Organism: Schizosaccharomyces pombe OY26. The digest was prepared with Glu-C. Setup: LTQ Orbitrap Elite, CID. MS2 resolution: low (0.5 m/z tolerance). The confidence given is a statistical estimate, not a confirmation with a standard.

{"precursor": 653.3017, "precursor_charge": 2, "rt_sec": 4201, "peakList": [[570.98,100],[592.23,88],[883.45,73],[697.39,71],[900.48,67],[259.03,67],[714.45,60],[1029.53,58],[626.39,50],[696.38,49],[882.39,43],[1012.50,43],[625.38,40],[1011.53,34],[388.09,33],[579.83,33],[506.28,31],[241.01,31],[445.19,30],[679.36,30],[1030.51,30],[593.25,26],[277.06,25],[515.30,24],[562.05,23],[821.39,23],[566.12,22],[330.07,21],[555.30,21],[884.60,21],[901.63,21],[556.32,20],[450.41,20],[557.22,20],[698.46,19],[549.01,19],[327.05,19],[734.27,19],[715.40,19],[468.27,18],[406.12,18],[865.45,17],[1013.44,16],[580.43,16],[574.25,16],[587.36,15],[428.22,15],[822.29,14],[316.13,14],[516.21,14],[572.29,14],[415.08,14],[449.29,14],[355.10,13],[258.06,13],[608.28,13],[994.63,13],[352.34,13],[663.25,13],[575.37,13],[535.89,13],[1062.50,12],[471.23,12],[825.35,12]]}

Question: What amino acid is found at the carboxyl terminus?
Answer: Glutamate (E)

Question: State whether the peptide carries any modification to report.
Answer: The answer is no.

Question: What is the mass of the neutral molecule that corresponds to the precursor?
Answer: 1304.589 Da, obtained as 2 × (m/z − 1.00728).

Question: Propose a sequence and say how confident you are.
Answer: {"QDKLSAAWEEE": "very strong, 99%"}

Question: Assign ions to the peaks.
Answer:
277.06	y2
406.12	y3
592.23	y4
663.25	y5
734.27	y6
821.39	y7
1062.50	y9
572.29	b5
714.45	b7
900.48	b8
1029.53	b9
579.83	b10^2+
574.25	y4-H2O
355.10	b3-NH3
468.27	b4-NH3
555.30	b5-NH3
625.38	b6-H2O
696.38	b7-H2O
697.39	b7-NH3
883.45	b8-NH3
1011.53	b9-H2O
1012.50	b9-NH3
593.25	y4 isotope
698.46	b7-NH3 isotope
715.40	b7 isotope
822.29	y7 isotope
884.60	b8-NH3 isotope
901.63	b8 isotope
1013.44	b9-NH3 isotope
1030.51	b9 isotope

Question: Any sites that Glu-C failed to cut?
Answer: 2 left uncut: after E9 and E10.

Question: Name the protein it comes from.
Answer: Heat shock protein 78, mitochondrial (hsp78, O74402), residues 388 to 398.